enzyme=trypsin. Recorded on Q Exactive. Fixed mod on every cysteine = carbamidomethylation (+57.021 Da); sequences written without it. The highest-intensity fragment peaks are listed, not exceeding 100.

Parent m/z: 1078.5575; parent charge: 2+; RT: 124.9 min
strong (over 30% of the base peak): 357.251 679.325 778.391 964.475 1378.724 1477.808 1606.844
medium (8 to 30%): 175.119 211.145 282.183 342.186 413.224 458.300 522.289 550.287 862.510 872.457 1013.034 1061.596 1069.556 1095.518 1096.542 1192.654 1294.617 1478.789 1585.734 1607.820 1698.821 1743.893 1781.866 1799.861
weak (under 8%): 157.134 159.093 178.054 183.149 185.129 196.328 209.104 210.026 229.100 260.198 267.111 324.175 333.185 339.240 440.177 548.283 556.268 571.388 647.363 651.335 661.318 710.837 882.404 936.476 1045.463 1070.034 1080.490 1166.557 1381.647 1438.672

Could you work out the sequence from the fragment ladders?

In neutral form, the 2+ precursor at m/z 1078.5575 has a mass of 2155.100 Da.

y series, reading in from the C-terminus, initial value water plus a proton (19.018):
y2 260.198: +241.180 = possibly K + L/I
y3 357.251: +97.053 = P
y4 458.300: +101.049 = T
y5 571.388: +113.088 = L/I
y ion 862.510: +291.122 = possibly Q + Y
y ion 1061.596: +199.086 = possibly A + Q
y ion 1192.654: +131.058 = M
y ion 1378.724: +186.070 = W
y ion 1477.808: +99.084 = V
y ion 1606.844: +129.036 = E
y ion 1743.893: +137.049 = H
Spacing between the final y ion and MH+: 412.21 = a gap, left open

The b ions, taken from the N-terminus, build up from a proton (1.007):
b2 229.100: +228.093 = possibly D + L/I, or E + V, or M + P, or N + N
b3 342.186: +113.086 = L/I
b4 413.224: +71.038 = A
b5 550.287: +137.063 = H
b6 679.325: +129.038 = E
b7 778.391: +99.066 = V
b8 964.475: +186.084 = W
b9 1095.518: +131.043 = M
b10 1166.557: +71.039 = A
b11 1294.617: +128.060 = Q
b12 1381.647: +87.030 = S
b13 1438.672: +57.025 = G
b14 1585.734: +147.062 = F
b15 1698.821: +113.087 = L/I
b16 1799.861: +101.040 = T
From: last b ion; to: whole peptide (MH+ - H2O); difference: 338.24 = a gap, left open

Reading, N- to C-terminus: [228.093]LAHEVWMAQSGFLTP[241.180] (unresolved stretches are given as masses). L stands for leucine or isoleucine, which have the same mass.

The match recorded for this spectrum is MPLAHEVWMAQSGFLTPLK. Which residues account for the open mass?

MP accounts for the 228.093 gap (calc. 228.093).
LK accounts for the 241.180 gap (calc. 241.179).
The whole peptide comes to 2155.096 Da, against 2155.100 measured.

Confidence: almost certain
Marked peaks: 157.134: internal LA-CO; 159.093: imm. W; 183.149: internal PL-CO; 185.129: internal LA; 209.104: internal AH; 211.145: internal PL; 229.100: b2; 260.198: y2; 267.111: internal HE; 282.183: internal PLA; 324.175: b3-H2O; 339.240: y3-H2O; 342.186: b3; 357.251: y3; 413.224: b4; 458.300: y4; 522.289: a5; 548.283: internal PLAHE; 550.287: b5; 571.388: y5; 651.335: a6; 661.318: b6-H2O; 679.325: b6; 710.837: b13-H2O²⁺; 778.391: b7; 862.510: y8; 872.457: y15²⁺; 936.476: a8; 964.475: b8; 1013.034: y18²⁺; 1061.596: y10; 1069.556: precursor-H2O²⁺; 1070.034: precursor-NH3²⁺; 1095.518: b9; 1166.557: b10; 1192.654: y11; 1294.617: b11; 1378.724: y12; 1381.647: b12; 1438.672: b13; 1477.808: y13; 1585.734: b14; 1606.844: y14; 1698.821: b15; 1743.893: y15; 1781.866: b16-H2O; 1799.861: b16